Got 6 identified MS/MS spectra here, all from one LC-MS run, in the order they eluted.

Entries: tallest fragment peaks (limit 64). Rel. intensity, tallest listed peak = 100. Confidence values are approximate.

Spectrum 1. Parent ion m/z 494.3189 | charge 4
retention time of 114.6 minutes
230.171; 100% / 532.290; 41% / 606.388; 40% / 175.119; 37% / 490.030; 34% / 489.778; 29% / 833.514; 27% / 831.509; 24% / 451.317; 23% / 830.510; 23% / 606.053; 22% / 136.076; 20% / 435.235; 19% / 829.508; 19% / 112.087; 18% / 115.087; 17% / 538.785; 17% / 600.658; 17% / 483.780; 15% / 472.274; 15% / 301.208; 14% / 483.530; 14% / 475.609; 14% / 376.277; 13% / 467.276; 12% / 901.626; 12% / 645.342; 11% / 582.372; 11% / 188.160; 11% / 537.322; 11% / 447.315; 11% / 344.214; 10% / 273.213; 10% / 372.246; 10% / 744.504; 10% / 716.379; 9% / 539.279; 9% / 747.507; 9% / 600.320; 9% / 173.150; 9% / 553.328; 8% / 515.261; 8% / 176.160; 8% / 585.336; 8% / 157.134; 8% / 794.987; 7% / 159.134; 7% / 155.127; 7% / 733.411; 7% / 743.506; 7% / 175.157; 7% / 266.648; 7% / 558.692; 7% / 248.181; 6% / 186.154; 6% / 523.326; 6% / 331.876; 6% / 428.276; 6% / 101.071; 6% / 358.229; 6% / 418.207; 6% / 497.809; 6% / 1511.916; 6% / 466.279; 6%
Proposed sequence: [TMT6plex]-AASGEAK[TMT6plex]PK[TMT6plex]AK[TMT6plex] [fairly confident]
PTMs: a TMT 6/10/11-plex tag on the N-terminus, a TMT 6/10/11-plex tag on K7, a TMT 6/10/11-plex tag on K9 and a TMT 6/10/11-plex tag on K11 | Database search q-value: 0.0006
Marked peaks:
230.171; 100% = cleaved tag / 532.290; 41% = ? / 606.388; 40% = ? / 175.119; 37% = ? / 490.030; 34% = ? / 489.778; 29% = ? / 833.514; 27% = ? / 831.509; 24% = ? / 451.317; 23% = y4²⁺ / 830.510; 23% = ? / 606.053; 22% = ? / 136.076; 20% = ? / 435.235; 19% = ? / 829.508; 19% = ? / 112.087; 18% = ? / 115.087; 17% = ? / 538.785; 17% = ? / 600.658; 17% = ? / 483.780; 15% = ? / 472.274; 15% = ? / 301.208; 14% = b1 / 483.530; 14% = ? / 475.609; 14% = ? / 376.277; 13% = y1 / 467.276; 12% = ? / 901.626; 12% = y4 / 645.342; 11% = b5 / 582.372; 11% = ? / 188.160; 11% = ? / 537.322; 11% = b7²⁺ / 447.315; 11% = y2 / 344.214; 10% = ? / 273.213; 10% = a1 / 372.246; 10% = b2 / 744.504; 10% = ? / 716.379; 9% = b6 / 539.279; 9% = ? / 747.507; 9% = ? / 600.320; 9% = ? / 173.150; 9% = ? / 553.328; 8% = ? / 515.261; 8% = ? / 176.160; 8% = ? / 585.336; 8% = ? / 157.134; 8% = ? / 794.987; 7% = ? / 159.134; 7% = ? / 155.127; 7% = ? / 733.411; 7% = ? / 743.506; 7% = ? / 175.157; 7% = ? / 266.648; 7% = ? / 558.692; 7% = y10³⁺ / 248.181; 6% = ? / 186.154; 6% = ? / 523.326; 6% = ? / 331.876; 6% = ? / 428.276; 6% = ? / 101.071; 6% = ? / 358.229; 6% = ? / 418.207; 6% = ? / 497.809; 6% = ? / 1511.916; 6% = ? / 466.279; 6% = ?

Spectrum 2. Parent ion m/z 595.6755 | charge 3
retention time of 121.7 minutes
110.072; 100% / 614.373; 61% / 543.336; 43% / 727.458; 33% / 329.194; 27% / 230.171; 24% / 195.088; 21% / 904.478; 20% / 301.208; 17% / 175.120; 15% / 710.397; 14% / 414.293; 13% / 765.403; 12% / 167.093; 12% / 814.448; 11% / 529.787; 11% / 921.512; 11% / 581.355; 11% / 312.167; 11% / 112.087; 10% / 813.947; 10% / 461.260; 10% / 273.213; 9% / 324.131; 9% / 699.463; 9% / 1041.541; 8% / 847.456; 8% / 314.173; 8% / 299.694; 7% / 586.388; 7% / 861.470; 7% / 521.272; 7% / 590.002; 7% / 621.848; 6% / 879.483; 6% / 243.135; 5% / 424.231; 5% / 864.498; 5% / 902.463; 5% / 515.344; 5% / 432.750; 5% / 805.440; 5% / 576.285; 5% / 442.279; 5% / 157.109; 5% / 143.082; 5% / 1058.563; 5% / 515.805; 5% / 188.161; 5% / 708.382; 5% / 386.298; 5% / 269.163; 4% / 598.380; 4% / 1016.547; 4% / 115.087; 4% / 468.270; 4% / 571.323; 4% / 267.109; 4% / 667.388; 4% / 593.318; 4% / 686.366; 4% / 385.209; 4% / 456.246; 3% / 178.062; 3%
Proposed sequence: [TMT6plex]-AIEALHGHELRPGR [confident]
PTMs: a TMT 6/10/11-plex tag on the N-terminus | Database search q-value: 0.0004
Marked peaks:
110.072; 100% = immonium H / 614.373; 61% = b4 / 543.336; 43% = b3 / 727.458; 33% = b5 / 329.194; 27% = y3 / 230.171; 24% = cleaved tag / 195.088; 21% = internal HG / 904.478; 20% = y8-NH3 / 301.208; 17% = b1 / 175.120; 15% = y1 / 710.397; 14% = y6-NH3 / 414.293; 13% = b2 / 765.403; 12% = ? / 167.093; 12% = internal HG-CO / 814.448; 11% = ? / 529.787; 11% = y9²⁺ / 921.512; 11% = y8 / 581.355; 11% = y5-NH3 / 312.167; 11% = y3-NH3 / 112.087; 10% = immonium R-NH3 / 813.947; 10% = ? / 461.260; 10% = y8²⁺ / 273.213; 9% = a1 / 324.131; 9% = internal GHE / 699.463; 9% = a5 / 1041.541; 8% = y9-NH3 / 847.456; 8% = y7-NH3 / 314.173; 8% = internal IEA / 299.694; 7% = y5²⁺ / 586.388; 7% = ? / 861.470; 7% = ? / 521.272; 7% = y9-NH3²⁺ / 590.002; 7% = p-NH3³⁺ / 621.848; 6% = y11²⁺ / 879.483; 6% = ? / 243.135; 5% = internal IE / 424.231; 5% = y7-NH3²⁺ / 864.498; 5% = ? / 902.463; 5% = ? / 515.344; 5% = a3 / 432.750; 5% = y7²⁺ / 805.440; 5% = ? / 576.285; 5% = ? / 442.279; 5% = ? / 157.109; 5% = y1-H2O / 143.082; 5% = ? / 1058.563; 5% = y9 / 515.805; 5% = ? / 188.161; 5% = ? / 708.382; 5% = ? / 386.298; 5% = a2 / 269.163; 4% = ? / 598.380; 4% = y5 / 1016.547; 4% = ? / 115.087; 4% = ? / 468.270; 4% = y4-NH3 / 571.323; 4% = ? / 267.109; 4% = internal HE / 667.388; 4% = ? / 593.318; 4% = ? / 686.366; 4% = y12²⁺ / 385.209; 4% = ? / 456.246; 3% = ? / 178.062; 3% = ?

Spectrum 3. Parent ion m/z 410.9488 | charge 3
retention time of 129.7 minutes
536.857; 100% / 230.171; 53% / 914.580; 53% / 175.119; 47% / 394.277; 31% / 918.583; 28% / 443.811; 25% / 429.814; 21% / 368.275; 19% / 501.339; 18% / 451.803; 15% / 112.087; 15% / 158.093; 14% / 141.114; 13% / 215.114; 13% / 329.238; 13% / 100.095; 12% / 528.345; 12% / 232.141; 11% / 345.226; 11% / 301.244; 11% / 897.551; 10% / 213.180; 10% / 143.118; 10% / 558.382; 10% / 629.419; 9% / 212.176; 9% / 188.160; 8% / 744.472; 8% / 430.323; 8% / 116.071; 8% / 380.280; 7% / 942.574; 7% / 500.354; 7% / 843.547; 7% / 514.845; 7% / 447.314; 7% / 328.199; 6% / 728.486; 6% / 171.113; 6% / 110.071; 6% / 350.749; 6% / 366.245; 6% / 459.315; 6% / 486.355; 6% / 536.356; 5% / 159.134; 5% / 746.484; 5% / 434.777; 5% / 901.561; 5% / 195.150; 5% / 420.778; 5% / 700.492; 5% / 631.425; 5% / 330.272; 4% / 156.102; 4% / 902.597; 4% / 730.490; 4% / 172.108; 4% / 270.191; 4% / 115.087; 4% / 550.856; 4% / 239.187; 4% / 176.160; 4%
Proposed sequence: [TMT6plex]-VTK[TMT6plex]VLGR [fairly confident]
PTMs: a TMT 6/10/11-plex tag on the N-terminus and a TMT 6/10/11-plex tag on K3 | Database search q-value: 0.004
Marked peaks:
536.857; 100% = ? / 230.171; 53% = cleaved tag / 914.580; 53% = ? / 175.119; 47% = y1 / 394.277; 31% = b3²⁺ / 918.583; 28% = ? / 443.811; 25% = b4²⁺ / 429.814; 21% = ? / 368.275; 19% = ? / 501.339; 18% = ? / 451.803; 15% = y6²⁺ / 112.087; 15% = immonium R-NH3 / 158.093; 14% = y1-NH3 / 141.114; 13% = ? / 215.114; 13% = y2-NH3 / 329.238; 13% = b1 / 100.095; 12% = ? / 528.345; 12% = ? / 232.141; 11% = y2 / 345.226; 11% = y3 / 301.244; 11% = a1 / 897.551; 10% = ? / 213.180; 10% = ? / 143.118; 10% = ? / 558.382; 10% = internal TK[TMT6plex]V / 629.419; 9% = ? / 212.176; 9% = ? / 188.160; 8% = ? / 744.472; 8% = ? / 430.323; 8% = ? / 116.071; 8% = ? / 380.280; 7% = ? / 942.574; 7% = ? / 500.354; 7% = b5²⁺ / 843.547; 7% = ? / 514.845; 7% = ? / 447.314; 7% = ? / 328.199; 6% = y3-NH3 / 728.486; 6% = ? / 171.113; 6% = ? / 110.071; 6% = ? / 350.749; 6% = ? / 366.245; 6% = ? / 459.315; 6% = ? / 486.355; 6% = ? / 536.356; 5% = ? / 159.134; 5% = ? / 746.484; 5% = ? / 434.777; 5% = ? / 901.561; 5% = ? / 195.150; 5% = ? / 420.778; 5% = ? / 700.492; 5% = ? / 631.425; 5% = ? / 330.272; 4% = ? / 156.102; 4% = ? / 902.597; 4% = y6 / 730.490; 4% = ? / 172.108; 4% = ? / 270.191; 4% = ? / 115.087; 4% = ? / 550.856; 4% = ? / 239.187; 4% = ? / 176.160; 4% = ?

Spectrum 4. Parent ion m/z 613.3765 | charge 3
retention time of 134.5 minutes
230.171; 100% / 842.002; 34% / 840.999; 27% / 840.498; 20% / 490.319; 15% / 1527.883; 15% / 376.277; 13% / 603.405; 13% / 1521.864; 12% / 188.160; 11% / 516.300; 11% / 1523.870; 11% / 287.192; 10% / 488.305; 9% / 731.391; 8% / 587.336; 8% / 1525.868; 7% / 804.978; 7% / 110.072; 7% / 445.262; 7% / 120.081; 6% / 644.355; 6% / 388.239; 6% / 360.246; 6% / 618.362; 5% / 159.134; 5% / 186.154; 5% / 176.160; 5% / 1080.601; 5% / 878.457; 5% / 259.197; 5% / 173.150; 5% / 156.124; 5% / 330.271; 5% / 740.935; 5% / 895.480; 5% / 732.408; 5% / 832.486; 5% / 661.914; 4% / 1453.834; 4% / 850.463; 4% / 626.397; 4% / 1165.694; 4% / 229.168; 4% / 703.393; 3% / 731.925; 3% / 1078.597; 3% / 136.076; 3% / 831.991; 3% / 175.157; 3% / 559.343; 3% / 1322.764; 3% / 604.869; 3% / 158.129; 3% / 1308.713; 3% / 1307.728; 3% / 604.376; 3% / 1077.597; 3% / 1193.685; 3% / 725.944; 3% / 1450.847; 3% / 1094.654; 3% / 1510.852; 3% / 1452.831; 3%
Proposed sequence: [TMT6plex]-GTGAAGSFK[TMT6plex]LNK[TMT6plex] [confident]
PTMs: a TMT 6/10/11-plex tag on the N-terminus, a TMT 6/10/11-plex tag on K9 and a TMT 6/10/11-plex tag on K12 | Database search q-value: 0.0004
Marked peaks:
230.171; 100% = cleaved tag / 842.002; 34% = ? / 840.999; 27% = ? / 840.498; 20% = ? / 490.319; 15% = y2 / 1527.883; 15% = ? / 376.277; 13% = y1 / 603.405; 13% = y3 / 1521.864; 12% = ? / 188.160; 11% = ? / 516.300; 11% = b4 / 1523.870; 11% = ? / 287.192; 10% = b1 / 488.305; 9% = a4 / 731.391; 8% = b7 / 587.336; 8% = b5 / 1525.868; 7% = ? / 804.978; 7% = ? / 110.072; 7% = ? / 445.262; 7% = b3 / 120.081; 6% = immonium F / 644.355; 6% = b6 / 388.239; 6% = b2 / 360.246; 6% = a2 / 618.362; 5% = b9²⁺ / 159.134; 5% = ? / 186.154; 5% = ? / 176.160; 5% = ? / 1080.601; 5% = ? / 878.457; 5% = b8 / 259.197; 5% = a1 / 173.150; 5% = ? / 156.124; 5% = ? / 330.271; 5% = ? / 740.935; 5% = ? / 895.480; 5% = ? / 732.408; 5% = ? / 832.486; 5% = ? / 661.914; 4% = y8²⁺ / 1453.834; 4% = ? / 850.463; 4% = a8 / 626.397; 4% = y7²⁺ / 1165.694; 4% = ? / 229.168; 4% = ? / 703.393; 3% = a7 / 731.925; 3% = b11²⁺ / 1078.597; 3% = ? / 136.076; 3% = ? / 831.991; 3% = ? / 175.157; 3% = ? / 559.343; 3% = a5 / 1322.764; 3% = ? / 604.869; 3% = ? / 158.129; 3% = ? / 1308.713; 3% = ? / 1307.728; 3% = ? / 604.376; 3% = ? / 1077.597; 3% = ? / 1193.685; 3% = ? / 725.944; 3% = y10²⁺ / 1450.847; 3% = ? / 1094.654; 3% = ? / 1510.852; 3% = ? / 1452.831; 3% = ?

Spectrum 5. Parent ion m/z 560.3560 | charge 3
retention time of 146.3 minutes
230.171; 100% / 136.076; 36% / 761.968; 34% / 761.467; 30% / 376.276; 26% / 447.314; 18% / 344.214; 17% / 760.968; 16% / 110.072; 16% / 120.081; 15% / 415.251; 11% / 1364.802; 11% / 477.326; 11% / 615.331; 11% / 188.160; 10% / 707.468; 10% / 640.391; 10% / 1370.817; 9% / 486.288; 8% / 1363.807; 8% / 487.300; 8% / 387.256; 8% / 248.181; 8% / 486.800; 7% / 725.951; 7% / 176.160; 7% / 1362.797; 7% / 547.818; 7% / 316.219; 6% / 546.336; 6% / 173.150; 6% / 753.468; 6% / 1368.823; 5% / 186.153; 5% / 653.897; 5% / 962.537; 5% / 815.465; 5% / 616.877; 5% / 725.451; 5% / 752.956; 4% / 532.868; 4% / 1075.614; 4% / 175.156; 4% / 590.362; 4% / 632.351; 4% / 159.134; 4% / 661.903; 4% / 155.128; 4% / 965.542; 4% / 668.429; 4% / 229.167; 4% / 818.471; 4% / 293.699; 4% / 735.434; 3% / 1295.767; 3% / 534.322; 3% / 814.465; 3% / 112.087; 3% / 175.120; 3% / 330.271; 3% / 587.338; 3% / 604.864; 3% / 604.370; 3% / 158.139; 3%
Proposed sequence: [TMT6plex]-NAAEK[TMT6plex]FLAK[TMT6plex] [confident]
PTMs: a TMT 6/10/11-plex tag on the N-terminus, a TMT 6/10/11-plex tag on K5 and a TMT 6/10/11-plex tag on K9 | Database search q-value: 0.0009
Marked peaks:
230.171; 100% = cleaved tag / 136.076; 36% = ? / 761.968; 34% = ? / 761.467; 30% = ? / 376.276; 26% = y1 / 447.314; 18% = y2 / 344.214; 17% = b1 / 760.968; 16% = ? / 110.072; 16% = ? / 120.081; 15% = immonium F / 415.251; 11% = b2 / 1364.802; 11% = ? / 477.326; 11% = ? / 615.331; 11% = b4 / 188.160; 10% = ? / 707.468; 10% = y4 / 640.391; 10% = ? / 1370.817; 9% = ? / 486.288; 8% = b3 / 1363.807; 8% = ? / 487.300; 8% = b5²⁺ iso1 / 387.256; 8% = a2 / 248.181; 8% = ? / 486.800; 7% = b5²⁺ / 725.951; 7% = ? / 176.160; 7% = ? / 1362.797; 7% = ? / 547.818; 7% = ? / 316.219; 6% = a1 / 546.336; 6% = ? / 173.150; 6% = ? / 753.468; 6% = ? / 1368.823; 5% = ? / 186.153; 5% = ? / 653.897; 5% = ? / 962.537; 5% = ? / 815.465; 5% = ? / 616.877; 5% = b7²⁺ / 725.451; 5% = ? / 752.956; 4% = ? / 532.868; 4% = y5²⁺ / 1075.614; 4% = ? / 175.156; 4% = ? / 590.362; 4% = ? / 632.351; 4% = ? / 159.134; 4% = ? / 661.903; 4% = ? / 155.128; 4% = ? / 965.542; 4% = ? / 668.429; 4% = y8²⁺ / 229.167; 4% = ? / 818.471; 4% = ? / 293.699; 4% = ? / 735.434; 3% = ? / 1295.767; 3% = ? / 534.322; 3% = ? / 814.465; 3% = ? / 112.087; 3% = ? / 175.120; 3% = ? / 330.271; 3% = ? / 587.338; 3% = a4 / 604.864; 3% = ? / 604.370; 3% = ? / 158.139; 3% = ?

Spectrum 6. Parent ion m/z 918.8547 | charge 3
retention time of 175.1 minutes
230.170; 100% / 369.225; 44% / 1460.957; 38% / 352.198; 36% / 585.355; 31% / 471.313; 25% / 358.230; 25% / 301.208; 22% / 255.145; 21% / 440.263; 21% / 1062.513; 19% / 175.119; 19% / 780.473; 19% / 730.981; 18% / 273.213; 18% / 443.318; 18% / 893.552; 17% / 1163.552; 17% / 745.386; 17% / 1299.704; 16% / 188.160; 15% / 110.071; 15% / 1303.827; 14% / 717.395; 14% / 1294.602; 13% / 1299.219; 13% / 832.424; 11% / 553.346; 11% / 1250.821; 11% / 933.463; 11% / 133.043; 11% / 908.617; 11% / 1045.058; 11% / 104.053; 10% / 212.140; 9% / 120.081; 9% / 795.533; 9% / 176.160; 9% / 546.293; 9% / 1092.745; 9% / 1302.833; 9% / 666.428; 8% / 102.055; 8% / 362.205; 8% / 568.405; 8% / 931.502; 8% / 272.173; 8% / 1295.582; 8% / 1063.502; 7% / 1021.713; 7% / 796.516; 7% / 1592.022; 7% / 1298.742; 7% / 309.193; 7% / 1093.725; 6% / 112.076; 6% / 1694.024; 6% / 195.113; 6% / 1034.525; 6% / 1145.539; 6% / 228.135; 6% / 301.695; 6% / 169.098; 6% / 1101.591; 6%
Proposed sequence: [TMT6plex]-AGLNC[Carbamidomethyl]STETMPIK[TMT6plex]INLIAPPR [confident]
PTMs: a TMT 6/10/11-plex tag on the N-terminus, carbamidomethylation on C5 and a TMT 6/10/11-plex tag on K13 | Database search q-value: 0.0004
Marked peaks:
230.170; 100% = cleaved tag / 369.225; 44% = y3 / 1460.957; 38% = y11 / 352.198; 36% = y3-NH3 / 585.355; 31% = b4 / 471.313; 25% = b3 / 358.230; 25% = b2 / 301.208; 22% = b1 / 255.145; 21% = y2-NH3 / 440.263; 21% = y4 / 1062.513; 19% = b8 / 175.119; 19% = y1 / 780.473; 19% = y7 / 730.981; 18% = y11²⁺ / 273.213; 18% = a1 / 443.318; 18% = a3 / 893.552; 17% = y8 / 1163.552; 17% = b9 / 745.386; 17% = b5 / 1299.704; 16% = ? / 188.160; 15% = ? / 110.071; 15% = ? / 1303.827; 14% = ? / 717.395; 14% = a5 / 1294.602; 13% = b10 / 1299.219; 13% = ? / 832.424; 11% = b6 / 553.346; 11% = y5 / 1250.821; 11% = y9 / 933.463; 11% = b7 / 133.043; 11% = immonium C(cam) / 908.617; 11% = internal PIK[TMT6plex]INL / 1045.058; 11% = b15²⁺ / 104.053; 10% = immonium M / 212.140; 9% = ? / 120.081; 9% = ? / 795.533; 9% = internal PIK[TMT6plex]IN / 176.160; 9% = ? / 546.293; 9% = ? / 1092.745; 9% = ? / 1302.833; 9% = ? / 666.428; 8% = y6 / 102.055; 8% = immonium E / 362.205; 8% = ? / 568.405; 8% = internal PIK[TMT6plex] / 931.502; 8% = b13²⁺ / 272.173; 8% = y2 / 1295.582; 8% = ? / 1063.502; 7% = ? / 1021.713; 7% = ? / 796.516; 7% = ? / 1592.022; 7% = ? / 1298.742; 7% = ? / 309.193; 7% = ? / 1093.725; 6% = ? / 112.076; 6% = ? / 1694.024; 6% = ? / 195.113; 6% = internal PP / 1034.525; 6% = ? / 1145.539; 6% = b9-H2O / 228.135; 6% = internal LN / 301.695; 6% = ? / 169.098; 6% = internal AP / 1101.591; 6% = b16²⁺

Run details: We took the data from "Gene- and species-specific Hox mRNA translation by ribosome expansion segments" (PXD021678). The sample material stems from Mus musculus. The study asks how a stem-loop in the 5' UTR of mouse Hoxa9 mRNA recruits ribosomes through rRNA expansion segment ES9S. RNA-protein complexes were pulled down with 4xS1m-aptamer fusion RNAs (Hoxa9 elements P3 and P4 in C3H/10T1/2 cell lysate; Hoxa9 IRES180 and an unrelated viral IRES in E11.5 embryo lysate) against an aptamer-only control, and quantified by TMT 6plex. 4xS1m aptamer RNA affinity pulldown from cryomilled lysates, RNase A elution, reduction/alkylation, trypsin digestion, C18 desalting, TMT 6plex labelling; nano-UPLC C18 180 min gradient, Orbitrap Elite data-dependent top-15 HCD. Sample conditions: strain: C3H/10T1/2; material: cell lysate; extract: 4xS1m aptamer RNA pulldown, RNase A eluate. The enzyme used for digestion was trypsin. The mass spectrometer used was LTQ Orbitrap Elite, with HCD as the fragmentation method.